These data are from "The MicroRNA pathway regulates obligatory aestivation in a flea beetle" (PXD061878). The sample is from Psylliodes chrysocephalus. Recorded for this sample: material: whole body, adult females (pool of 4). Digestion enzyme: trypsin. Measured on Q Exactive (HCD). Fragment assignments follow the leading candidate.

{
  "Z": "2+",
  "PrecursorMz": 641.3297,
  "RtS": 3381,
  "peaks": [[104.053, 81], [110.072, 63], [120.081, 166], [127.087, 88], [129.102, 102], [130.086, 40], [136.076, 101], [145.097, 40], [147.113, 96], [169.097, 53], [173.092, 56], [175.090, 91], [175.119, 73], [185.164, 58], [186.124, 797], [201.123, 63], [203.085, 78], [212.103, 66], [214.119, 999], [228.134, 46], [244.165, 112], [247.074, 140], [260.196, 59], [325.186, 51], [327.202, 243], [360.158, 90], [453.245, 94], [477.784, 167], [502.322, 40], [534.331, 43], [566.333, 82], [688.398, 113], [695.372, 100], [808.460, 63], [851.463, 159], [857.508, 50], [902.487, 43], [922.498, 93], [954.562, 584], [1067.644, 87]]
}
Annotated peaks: 175.12 is y1, 688.40 is y6, 851.46 is y7, 922.50 is y8, 247.07 is b2, 360.16 is b3, 104.05 is Imm-M, 136.08 is Imm-Y
Assignment: MDLAYAEIISR
ID confidence: confident, 99%
Could also be: none in contention
Mods: none; Monoisotopic mass: 1280.6435 Da; Share of listed intensity explained: 15%; Bonds covered: 5 of 10; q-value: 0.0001
Likely interfering peptide: NVIPNLQIEIK, 2+, precursor 640.88. Ions: 147.11 is y1, 214.12 is b2, 260.20 is y2, 327.20 is b3, 502.32 is y4, 857.51 is y7, 954.56 is y8, 1067.64 is y9